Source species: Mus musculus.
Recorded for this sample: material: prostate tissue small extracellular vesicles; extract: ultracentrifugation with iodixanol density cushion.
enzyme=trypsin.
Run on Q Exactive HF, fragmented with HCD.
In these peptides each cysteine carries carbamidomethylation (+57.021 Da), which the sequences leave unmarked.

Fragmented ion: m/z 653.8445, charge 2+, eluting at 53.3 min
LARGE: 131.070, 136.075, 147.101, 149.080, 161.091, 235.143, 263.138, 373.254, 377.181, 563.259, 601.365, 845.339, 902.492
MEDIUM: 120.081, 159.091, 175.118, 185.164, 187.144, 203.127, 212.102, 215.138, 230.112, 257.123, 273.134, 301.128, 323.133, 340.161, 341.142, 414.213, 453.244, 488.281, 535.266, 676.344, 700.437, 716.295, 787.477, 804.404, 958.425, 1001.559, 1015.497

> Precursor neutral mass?
By the relation M = (m/z − 1.00728) × 2, M is 1305.674 Da.

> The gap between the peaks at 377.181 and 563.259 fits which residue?
A gap of 186.078 fits tryptophan (W), residue mass 186.079.

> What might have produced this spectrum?
YVNWIQQTIAA, 0.99

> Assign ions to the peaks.
y2+ (161.091), b2+ (263.138), b3+ (377.181), b4+ (563.259), b5+ (676.344), b6+ (804.404), b8-H2O+ (1015.497), a2+ (235.143), a4+ (535.266), internal NWI (414.213), immonium Y (136.075), immonium W (159.091)

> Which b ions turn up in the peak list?
b2, b3, b4, b5 and b6.

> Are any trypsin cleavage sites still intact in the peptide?
Count: 0.